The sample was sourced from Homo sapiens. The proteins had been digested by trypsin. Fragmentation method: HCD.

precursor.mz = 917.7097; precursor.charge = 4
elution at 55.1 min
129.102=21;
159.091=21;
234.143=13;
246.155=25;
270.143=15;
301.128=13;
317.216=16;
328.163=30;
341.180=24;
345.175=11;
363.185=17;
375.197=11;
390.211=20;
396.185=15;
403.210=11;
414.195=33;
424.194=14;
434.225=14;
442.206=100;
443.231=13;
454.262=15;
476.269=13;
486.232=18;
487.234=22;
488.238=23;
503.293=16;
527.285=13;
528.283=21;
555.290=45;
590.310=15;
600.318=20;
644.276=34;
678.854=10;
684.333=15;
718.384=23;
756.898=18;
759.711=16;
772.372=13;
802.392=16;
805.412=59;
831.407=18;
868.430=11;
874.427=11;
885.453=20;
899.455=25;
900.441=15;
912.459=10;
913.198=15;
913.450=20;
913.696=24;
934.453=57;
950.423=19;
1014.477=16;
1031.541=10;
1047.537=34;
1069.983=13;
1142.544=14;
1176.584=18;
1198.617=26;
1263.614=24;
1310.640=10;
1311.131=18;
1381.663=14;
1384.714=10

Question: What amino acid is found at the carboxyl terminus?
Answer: The residue is arginine (R).

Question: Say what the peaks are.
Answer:
246.155 y(2)
375.197 y(3)
503.293 y(4)
718.384 y(6)
805.412 y(7)
403.210 y(7) 2+
934.453 y(8)
1047.537 y(9)
1176.584 y(10)
1263.614 y(11)
950.423 y(16) 2+
1014.477 y(17) 2+
1142.544 y(19) 2+
644.276 b(5)
772.372 b(6)
885.453 b(7)
443.231 b(7) 2+
1198.617 b(10)
756.898 b(12) 2+
759.711 b(18) 3+
802.392 b(19) 3+
831.407 b(20) 3+
1311.131 b(21) 2+
874.427 b(21) 3+
1069.983 y(18)-NH3 2+
868.430 b(7)-NH3
434.225 b(7)-H2O 2+
684.333 b(11)-NH3 2+
913.198 prec-H2O 4+
913.450 prec-NH3 4+
159.091 imm W
913.696 prec-NH3 4+ isotope

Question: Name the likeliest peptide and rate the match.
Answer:
1. [-17.0265]-QRNFDKILAEWKQKYEESQSELESSQKEAR (prob. 99%)

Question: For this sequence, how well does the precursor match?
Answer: Calculated m/z: 917.7051; error: +5.0 ppm.